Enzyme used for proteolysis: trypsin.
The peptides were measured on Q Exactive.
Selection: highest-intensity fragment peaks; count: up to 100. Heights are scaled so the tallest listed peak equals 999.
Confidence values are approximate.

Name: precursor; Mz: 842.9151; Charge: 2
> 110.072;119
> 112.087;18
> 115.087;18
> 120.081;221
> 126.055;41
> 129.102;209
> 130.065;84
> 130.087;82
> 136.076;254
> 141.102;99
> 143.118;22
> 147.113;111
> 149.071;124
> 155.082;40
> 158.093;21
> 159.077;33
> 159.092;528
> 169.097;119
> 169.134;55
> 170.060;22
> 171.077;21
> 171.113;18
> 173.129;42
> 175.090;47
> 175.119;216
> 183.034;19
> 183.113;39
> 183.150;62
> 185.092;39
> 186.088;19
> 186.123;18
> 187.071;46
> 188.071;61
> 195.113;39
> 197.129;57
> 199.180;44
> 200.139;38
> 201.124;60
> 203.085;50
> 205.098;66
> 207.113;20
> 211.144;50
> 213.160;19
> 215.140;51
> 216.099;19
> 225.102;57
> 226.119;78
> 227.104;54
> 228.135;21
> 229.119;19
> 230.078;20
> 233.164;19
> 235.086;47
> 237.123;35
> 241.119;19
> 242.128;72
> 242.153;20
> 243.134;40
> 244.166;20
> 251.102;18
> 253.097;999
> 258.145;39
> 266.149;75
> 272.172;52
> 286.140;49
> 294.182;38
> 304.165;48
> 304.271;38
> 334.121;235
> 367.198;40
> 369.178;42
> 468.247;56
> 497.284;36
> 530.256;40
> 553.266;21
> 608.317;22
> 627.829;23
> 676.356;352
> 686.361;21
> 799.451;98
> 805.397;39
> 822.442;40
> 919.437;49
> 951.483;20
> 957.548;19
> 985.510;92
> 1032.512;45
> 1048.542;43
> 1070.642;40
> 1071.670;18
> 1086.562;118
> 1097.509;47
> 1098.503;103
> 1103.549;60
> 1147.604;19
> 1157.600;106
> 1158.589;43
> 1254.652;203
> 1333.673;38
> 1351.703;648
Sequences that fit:
#1 WM[Oxidation]PPATGELRPEVW (high, 98%)
Precursor error: +4.6 ppm; Intensity explained: 34%; Cleavages seen: 10 of 13; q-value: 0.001; Order not fixed by the main ion series: W1-M2, G7-E8, P11-E12
Identified fragments: 1351.703 y12, 159.092 immonium W, 676.356 y12(2+), 334.121 b2, 1254.652 y11, 1086.562 y9, 1157.600 y10, 799.451 y6, 985.510 y8, 266.149 internal PPA, 205.098 y1, 304.165 y2, 367.198 internal PPAT, 530.256 y4, 627.829 y11(2+), 686.361 y5, 553.266 internal PPATGE, 112.087 immonium R-NH3